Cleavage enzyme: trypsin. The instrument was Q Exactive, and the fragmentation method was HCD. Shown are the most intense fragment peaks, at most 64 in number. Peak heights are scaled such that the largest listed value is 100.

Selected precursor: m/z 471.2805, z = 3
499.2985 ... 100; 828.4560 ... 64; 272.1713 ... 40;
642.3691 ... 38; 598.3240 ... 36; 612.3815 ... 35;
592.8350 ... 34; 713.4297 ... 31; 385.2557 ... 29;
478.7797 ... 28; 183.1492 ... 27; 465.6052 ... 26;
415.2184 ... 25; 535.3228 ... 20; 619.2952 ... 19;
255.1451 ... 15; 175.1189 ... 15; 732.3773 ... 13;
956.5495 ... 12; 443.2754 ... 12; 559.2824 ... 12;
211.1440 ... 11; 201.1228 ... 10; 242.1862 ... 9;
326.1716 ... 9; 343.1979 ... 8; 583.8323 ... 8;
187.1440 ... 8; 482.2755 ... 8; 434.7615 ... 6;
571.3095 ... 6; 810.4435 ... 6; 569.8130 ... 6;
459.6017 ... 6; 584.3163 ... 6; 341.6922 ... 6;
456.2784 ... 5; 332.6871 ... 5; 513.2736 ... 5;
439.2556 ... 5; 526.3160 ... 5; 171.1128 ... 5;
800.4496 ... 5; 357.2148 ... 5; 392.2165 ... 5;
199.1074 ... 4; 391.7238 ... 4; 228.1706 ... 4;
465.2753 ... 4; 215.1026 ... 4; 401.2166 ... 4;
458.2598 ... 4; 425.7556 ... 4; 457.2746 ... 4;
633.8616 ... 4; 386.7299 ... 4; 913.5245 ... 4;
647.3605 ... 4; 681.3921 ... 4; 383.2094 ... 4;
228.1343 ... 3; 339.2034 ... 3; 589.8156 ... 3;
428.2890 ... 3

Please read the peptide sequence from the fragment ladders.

Precursor m/z 471.2805 at 3+ works out to 1410.820 Da neutral mass.

The y series is read from the C-terminus and starts from water plus a proton (19.018):
y1 175.1189: +156.1011 = R
y2 272.1713: +97.0524 = P
y3 385.2557: +113.0844 = L/I
y4 499.2985: +114.0428 = N
y5 612.3815: +113.0830 = L/I
y6 713.4297: +101.0482 = T
y7 828.4560: +115.0263 = D
y8 956.5495: +128.0935 = K
From the final y ion to the full peptide (MH+): 455.28 = an unread stretch

b ions in order from the N-terminus, measured from a proton (1.007):
b2 228.1706: +227.1633 = a gap that could be K + V
b3 343.1979: +115.0273 = D
b4 456.2784: +113.0805 = L/I
b? 800.4496: +344.1712 = an unread stretch

Combined: {227.1633}DLKDTLNLPR. These steps give only the mass of each gap. Mass does not tell L from I, so L stands for either.

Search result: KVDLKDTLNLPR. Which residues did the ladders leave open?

227.1633: KV, 227.163 by calculation
The whole peptide comes to 1410.819 Da, against 1410.820 measured.

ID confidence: confident, 99%
Peaks accounted for: 175.1189 = y1, 211.1440 = b2-NH3, 215.1026 = int. VD, 228.1343 = int. LN, 228.1706 = b2, 242.1862 = int. LK, 255.1451 = y2-NH3, 272.1713 = y2, 326.1716 = b3-NH3, 341.6922 = b6-NH3++, 343.1979 = b3, 357.2148 = y6++, 385.2557 = y3, 391.7238 = b7-H2O++, 392.2165 = b7-NH3++, 428.2890 = a4, 439.2556 = b4-NH3, 456.2784 = b4, 457.2746 = b8++, 458.2598 = int. LKDT, 465.2753 = p-H2O+++, 465.6052 = p-NH3+++, 478.7797 = y8++, 482.2755 = y4-NH3, 499.2985 = y4, 526.3160 = y9-H2O++, 535.3228 = y9++, 583.8323 = y10-H2O++, 584.3163 = y10-NH3++, 592.8350 = y10++, 612.3815 = y5, 633.8616 = y11-NH3++, 642.3691 = y11++, 681.3921 = b6-H2O, 713.4297 = y6, 800.4496 = b7, 810.4435 = y7-H2O, 828.4560 = y7, 956.5495 = y8